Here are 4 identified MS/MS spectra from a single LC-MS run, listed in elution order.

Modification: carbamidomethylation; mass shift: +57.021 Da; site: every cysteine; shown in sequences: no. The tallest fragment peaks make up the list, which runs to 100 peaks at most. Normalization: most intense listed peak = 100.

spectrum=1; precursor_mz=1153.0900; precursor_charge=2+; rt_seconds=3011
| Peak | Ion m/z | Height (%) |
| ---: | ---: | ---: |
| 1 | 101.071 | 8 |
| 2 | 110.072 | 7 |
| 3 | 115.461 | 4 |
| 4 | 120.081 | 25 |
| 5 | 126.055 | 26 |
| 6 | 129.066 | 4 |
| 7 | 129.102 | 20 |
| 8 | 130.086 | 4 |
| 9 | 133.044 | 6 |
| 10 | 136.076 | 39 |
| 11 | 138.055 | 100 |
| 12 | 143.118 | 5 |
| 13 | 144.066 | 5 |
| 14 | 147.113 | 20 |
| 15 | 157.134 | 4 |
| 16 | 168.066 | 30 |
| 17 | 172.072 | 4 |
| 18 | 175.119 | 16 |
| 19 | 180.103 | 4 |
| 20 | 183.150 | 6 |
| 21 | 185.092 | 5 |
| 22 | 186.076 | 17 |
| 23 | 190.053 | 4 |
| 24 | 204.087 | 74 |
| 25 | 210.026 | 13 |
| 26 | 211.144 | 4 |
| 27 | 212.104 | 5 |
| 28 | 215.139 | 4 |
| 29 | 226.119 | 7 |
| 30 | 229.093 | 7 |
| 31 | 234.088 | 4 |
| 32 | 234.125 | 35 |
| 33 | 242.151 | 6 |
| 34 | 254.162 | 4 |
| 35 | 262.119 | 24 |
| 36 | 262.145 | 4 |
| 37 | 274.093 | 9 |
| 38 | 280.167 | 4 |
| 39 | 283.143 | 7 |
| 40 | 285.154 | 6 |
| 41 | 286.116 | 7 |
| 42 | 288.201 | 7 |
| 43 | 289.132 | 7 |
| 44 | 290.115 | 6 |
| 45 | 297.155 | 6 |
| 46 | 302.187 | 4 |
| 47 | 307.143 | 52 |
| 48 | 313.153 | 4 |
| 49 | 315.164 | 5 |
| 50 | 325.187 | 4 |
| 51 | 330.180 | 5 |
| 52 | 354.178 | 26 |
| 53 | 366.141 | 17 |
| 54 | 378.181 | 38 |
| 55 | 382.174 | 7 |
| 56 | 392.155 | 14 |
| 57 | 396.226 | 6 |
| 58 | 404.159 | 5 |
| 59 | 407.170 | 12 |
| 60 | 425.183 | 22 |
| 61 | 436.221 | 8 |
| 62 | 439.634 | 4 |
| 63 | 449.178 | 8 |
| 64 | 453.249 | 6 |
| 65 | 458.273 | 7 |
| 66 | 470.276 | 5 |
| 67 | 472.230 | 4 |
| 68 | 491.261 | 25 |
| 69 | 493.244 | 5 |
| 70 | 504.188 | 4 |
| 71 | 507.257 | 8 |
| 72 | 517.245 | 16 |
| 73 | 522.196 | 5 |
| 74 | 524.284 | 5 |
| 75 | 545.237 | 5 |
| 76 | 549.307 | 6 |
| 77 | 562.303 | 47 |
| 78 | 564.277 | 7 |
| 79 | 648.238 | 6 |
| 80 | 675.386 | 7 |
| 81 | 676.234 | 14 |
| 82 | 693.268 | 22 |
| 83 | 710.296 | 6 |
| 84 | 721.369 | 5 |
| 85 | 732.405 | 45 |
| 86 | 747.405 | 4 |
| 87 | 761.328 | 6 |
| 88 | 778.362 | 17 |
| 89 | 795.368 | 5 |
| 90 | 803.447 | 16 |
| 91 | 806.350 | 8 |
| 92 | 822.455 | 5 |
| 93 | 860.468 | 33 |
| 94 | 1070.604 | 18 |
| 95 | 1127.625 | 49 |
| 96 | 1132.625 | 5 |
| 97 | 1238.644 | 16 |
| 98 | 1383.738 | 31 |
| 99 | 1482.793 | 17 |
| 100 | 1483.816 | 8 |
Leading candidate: NFYGGNGIVGAQGPLGAGIALACK (very high, 99%)
Assigned peaks: {"307.143": "y2", "1127.625": "y12", "562.303": "y5", "732.405": "y7", "136.076": "imm(Y)", "378.181": "y3", "234.125": "a2", "860.468": "y9", "1383.738": "y15", "354.178": "internal-AQGP", "491.261": "y4", "120.081": "imm(F)", "262.119": "b2", "693.268": "b7-NH3", "425.183": "b3", "129.102": "y1-H2O", "147.113": "y1", "1070.604": "y11", "1238.644": "y13-NH3", "803.447": "y8", "392.155": "internal-YGGN", "407.170": "b3-H2O", "806.350": "b8-NH3", "101.071": "imm(Q)", "229.093": "internal-GGN", "286.116": "internal-GGNG", "289.132": "y2-H2O", "283.143": "internal-QGP", "675.386": "y6", "290.115": "y2-NH3", "710.296": "b7", "396.226": "internal-QGPL", "183.150": "internal-PL-CO", "285.154": "internal-NGI", "133.044": "imm(C(cam))", "242.151": "internal-LGA", "522.196": "b5-NH3", "325.187": "internal-GPLG", "172.072": "internal-GN", "129.066": "internal-GA", "130.086": "y1-NH3", "211.144": "internal-PL"}

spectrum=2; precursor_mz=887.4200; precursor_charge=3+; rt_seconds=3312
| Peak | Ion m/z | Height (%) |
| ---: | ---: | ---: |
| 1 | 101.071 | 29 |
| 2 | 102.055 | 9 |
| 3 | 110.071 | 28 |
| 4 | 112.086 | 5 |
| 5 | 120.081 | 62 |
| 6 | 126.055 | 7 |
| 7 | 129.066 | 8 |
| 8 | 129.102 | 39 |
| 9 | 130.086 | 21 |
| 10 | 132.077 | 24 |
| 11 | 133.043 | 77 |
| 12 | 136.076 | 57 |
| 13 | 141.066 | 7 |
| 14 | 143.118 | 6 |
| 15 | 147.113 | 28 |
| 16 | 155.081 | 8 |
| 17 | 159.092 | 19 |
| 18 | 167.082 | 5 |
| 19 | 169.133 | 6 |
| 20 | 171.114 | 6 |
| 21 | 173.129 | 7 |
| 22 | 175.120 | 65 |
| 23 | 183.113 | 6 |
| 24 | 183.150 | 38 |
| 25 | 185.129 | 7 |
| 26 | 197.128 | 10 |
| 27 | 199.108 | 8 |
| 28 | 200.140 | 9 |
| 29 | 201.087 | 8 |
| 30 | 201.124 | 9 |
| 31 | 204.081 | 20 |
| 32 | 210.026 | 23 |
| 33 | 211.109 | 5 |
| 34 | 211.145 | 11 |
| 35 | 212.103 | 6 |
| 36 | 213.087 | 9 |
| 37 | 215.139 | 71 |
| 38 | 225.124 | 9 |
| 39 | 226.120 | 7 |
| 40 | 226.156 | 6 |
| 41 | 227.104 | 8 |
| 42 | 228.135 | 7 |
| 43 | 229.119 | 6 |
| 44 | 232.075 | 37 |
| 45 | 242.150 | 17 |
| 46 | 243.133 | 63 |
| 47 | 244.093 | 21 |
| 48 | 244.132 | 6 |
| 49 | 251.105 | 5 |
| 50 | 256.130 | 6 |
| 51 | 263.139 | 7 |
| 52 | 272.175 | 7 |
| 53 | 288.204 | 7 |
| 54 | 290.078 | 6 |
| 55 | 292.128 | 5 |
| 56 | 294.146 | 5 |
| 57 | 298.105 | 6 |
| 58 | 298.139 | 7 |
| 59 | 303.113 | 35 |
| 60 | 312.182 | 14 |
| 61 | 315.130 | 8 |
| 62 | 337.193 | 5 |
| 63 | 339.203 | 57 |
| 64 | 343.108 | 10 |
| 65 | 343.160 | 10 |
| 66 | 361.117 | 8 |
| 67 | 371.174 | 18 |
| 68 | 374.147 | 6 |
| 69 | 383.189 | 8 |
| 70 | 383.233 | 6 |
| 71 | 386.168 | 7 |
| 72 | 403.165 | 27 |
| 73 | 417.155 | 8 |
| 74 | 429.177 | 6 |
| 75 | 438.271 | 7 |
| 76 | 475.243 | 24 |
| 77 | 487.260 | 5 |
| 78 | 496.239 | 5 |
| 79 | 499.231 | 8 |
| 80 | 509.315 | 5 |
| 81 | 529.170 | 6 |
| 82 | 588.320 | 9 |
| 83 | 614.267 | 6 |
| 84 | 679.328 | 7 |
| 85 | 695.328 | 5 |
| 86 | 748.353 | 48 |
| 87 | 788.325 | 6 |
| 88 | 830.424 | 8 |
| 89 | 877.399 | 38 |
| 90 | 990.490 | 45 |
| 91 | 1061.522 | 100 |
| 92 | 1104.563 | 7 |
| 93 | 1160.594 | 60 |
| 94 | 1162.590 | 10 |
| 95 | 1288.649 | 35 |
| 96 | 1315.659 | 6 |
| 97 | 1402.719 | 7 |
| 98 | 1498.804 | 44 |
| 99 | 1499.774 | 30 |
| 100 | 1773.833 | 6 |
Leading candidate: LECAANEVNCPLQVALECLYHR isolated at M+1 (high, 90%)
Assigned peaks: {"1061.522": "y8", "133.043": "imm(C(cam))", "215.139": "a2", "175.120": "y1", "243.133": "b2", "1160.594": "y9", "136.076": "imm(Y)", "339.203": "internal-PLQ", "748.353": "y5", "990.490": "y7", "1498.804": "y12", "877.399": "y6", "183.150": "internal-PL-CO", "232.075": "internal-CA", "1288.649": "y10", "303.113": "internal-CAA", "101.071": "imm(Q)", "110.071": "imm(H)", "403.165": "b3", "475.243": "y3", "244.093": "internal-NE", "204.081": "internal-CA-CO", "371.174": "internal-CPL", "242.150": "internal-LQ", "312.182": "y2", "211.145": "internal-PL", "343.108": "internal-ECA-H2O", "343.160": "internal-NEV", "200.140": "internal-QV-CO", "102.055": "imm(E)", "588.320": "y4", "225.124": "b2-H2O", "201.124": "internal-EV-CO", "499.231": "internal-CPLQ", "361.117": "internal-ECA", "417.155": "internal-CAAN", "315.130": "internal-ANE", "386.168": "internal-AANE", "228.135": "internal-QV", "185.129": "internal-AL", "438.271": "internal-PLQV", "374.147": "internal-VNC", "171.114": "internal-VA", "788.325": "b7", "143.118": "internal-VA-CO", "290.078": "internal-EC", "229.119": "internal-EV", "211.109": "internal-EV-H2O", "112.086": "imm(R-NH3)"}

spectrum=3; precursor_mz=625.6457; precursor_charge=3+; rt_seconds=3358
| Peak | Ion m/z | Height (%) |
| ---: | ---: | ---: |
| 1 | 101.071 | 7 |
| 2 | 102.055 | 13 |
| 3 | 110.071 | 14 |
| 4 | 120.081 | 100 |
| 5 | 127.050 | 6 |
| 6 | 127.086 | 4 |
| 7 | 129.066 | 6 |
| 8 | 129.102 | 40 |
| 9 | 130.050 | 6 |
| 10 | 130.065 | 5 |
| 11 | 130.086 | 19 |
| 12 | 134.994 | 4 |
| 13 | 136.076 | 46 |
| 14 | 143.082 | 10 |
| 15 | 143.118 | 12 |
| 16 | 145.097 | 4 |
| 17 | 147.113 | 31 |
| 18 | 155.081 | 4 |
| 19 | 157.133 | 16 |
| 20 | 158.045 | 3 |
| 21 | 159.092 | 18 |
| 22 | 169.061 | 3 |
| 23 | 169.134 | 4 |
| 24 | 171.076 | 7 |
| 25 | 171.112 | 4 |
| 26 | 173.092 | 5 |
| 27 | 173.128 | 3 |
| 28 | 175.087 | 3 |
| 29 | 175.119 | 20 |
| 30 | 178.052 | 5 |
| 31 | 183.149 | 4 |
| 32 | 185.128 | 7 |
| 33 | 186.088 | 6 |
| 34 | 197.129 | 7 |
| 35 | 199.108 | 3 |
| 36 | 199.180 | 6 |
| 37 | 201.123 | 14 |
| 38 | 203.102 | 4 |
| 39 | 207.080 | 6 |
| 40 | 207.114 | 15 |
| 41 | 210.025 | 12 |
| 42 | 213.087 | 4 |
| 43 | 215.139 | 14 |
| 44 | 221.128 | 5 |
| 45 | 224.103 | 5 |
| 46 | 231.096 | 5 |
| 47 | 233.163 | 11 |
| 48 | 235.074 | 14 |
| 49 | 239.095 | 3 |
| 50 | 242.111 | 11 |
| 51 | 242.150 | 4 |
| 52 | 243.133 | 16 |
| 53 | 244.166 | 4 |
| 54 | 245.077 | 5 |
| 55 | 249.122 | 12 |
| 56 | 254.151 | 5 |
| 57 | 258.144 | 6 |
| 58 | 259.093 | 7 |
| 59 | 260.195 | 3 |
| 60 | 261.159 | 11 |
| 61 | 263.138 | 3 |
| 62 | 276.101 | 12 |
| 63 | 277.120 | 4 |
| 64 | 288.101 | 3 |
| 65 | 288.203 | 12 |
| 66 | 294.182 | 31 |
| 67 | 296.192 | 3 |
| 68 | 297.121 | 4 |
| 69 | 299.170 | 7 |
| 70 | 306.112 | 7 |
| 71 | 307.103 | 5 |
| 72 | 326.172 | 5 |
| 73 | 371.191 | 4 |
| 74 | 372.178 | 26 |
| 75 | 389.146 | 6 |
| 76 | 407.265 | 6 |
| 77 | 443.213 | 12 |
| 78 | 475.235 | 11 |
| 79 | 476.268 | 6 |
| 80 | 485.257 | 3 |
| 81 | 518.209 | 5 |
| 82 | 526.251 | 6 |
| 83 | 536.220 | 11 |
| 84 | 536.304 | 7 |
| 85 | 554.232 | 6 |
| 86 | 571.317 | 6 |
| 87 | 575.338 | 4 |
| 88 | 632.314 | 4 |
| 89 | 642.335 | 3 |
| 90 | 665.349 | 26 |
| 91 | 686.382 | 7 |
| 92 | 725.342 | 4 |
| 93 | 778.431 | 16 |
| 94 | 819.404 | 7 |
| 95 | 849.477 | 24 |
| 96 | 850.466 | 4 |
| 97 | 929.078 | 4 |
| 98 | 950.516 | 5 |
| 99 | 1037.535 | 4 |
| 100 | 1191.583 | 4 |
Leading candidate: MSSTFIGNSTAIQ[Deamidated]ELFK (very high, 99%)
Assigned peaks: {"120.081": "imm(F)", "129.102": "y1-H2O", "147.113": "y1", "294.182": "y2", "665.349": "y5", "372.178": "internal-IQ[Deamidated]E", "849.477": "y7", "130.086": "y1-NH3", "778.431": "y6", "102.055": "imm(E)", "443.213": "internal-AIQ[Deamidated]E", "536.220": "b5-H2O", "306.112": "b3", "536.304": "y4", "554.232": "b5", "407.265": "y3", "389.146": "b4-H2O", "950.516": "y8", "1191.583": "y11-NH3", "1037.535": "y9", "485.257": "internal-IQ[Deamidated]EL", "288.101": "b3-H2O"}

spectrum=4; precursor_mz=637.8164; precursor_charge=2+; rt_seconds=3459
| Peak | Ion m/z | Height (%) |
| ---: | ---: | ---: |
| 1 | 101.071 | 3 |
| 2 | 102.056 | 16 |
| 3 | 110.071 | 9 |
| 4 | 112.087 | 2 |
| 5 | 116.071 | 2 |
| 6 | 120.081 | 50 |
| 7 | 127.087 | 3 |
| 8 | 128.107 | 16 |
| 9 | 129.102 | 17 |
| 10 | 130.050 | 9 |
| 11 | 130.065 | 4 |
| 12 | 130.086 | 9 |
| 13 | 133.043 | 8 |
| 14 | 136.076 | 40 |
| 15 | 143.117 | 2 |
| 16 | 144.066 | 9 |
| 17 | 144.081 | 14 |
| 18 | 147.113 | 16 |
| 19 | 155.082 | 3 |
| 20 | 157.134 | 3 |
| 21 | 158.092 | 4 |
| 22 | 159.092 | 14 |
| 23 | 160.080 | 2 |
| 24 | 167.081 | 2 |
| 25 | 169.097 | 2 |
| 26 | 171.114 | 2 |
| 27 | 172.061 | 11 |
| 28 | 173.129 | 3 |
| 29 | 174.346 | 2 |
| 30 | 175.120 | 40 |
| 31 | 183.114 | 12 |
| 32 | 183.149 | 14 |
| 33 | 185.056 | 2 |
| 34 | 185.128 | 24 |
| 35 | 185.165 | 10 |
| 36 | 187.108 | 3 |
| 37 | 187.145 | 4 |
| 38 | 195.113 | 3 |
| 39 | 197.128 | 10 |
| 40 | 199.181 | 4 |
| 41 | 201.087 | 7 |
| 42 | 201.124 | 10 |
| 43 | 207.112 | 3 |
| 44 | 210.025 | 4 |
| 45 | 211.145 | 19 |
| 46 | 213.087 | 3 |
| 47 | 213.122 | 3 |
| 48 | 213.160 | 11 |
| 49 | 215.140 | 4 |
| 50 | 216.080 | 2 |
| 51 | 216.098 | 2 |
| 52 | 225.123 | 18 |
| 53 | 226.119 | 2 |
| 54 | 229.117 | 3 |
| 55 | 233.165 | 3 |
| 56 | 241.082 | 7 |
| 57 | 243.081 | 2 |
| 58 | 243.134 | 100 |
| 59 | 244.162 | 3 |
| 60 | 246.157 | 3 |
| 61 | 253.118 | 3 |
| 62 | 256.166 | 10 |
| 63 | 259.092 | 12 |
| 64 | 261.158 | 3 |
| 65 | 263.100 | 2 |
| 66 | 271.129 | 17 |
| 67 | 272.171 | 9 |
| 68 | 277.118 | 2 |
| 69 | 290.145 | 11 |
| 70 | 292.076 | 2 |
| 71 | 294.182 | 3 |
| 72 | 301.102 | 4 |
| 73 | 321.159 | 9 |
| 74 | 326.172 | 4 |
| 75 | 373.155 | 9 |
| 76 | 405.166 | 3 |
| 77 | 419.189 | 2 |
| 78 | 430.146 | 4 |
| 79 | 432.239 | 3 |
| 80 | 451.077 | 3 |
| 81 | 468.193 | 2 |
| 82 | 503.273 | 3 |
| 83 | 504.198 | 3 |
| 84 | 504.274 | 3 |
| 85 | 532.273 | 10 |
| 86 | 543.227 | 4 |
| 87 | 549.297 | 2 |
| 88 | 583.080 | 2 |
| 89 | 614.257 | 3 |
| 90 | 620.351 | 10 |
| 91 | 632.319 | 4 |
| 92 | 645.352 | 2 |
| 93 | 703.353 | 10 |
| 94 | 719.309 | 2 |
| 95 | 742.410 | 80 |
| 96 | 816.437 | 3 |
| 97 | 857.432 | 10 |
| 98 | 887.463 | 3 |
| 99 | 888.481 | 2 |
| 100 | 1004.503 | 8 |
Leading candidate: [Acetyl]-DLFDPIIEDR (very high, 99%)
Assigned peaks: {"243.134": "a2", "742.410": "y6", "120.081": "imm(F)", "175.120": "y1", "271.129": "b2", "102.056": "imm(E)", "290.145": "y2", "857.432": "y7", "532.273": "y4", "130.050": "a1", "1004.503": "y8", "158.092": "y1-NH3", "326.172": "internal-DPI", "253.118": "b2-H2O", "419.189": "y3", "645.352": "y5", "112.087": "imm(R-NH3)"}

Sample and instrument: The sample derives from Homo sapiens. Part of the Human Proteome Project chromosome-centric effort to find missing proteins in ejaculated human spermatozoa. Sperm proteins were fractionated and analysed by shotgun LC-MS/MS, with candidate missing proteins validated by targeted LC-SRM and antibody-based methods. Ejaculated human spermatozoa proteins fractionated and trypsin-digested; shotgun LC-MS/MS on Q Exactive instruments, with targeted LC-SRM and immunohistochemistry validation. Experimental condition: material: ejaculated spermatozoa. The protease here was trypsin. Frag. method: HCD.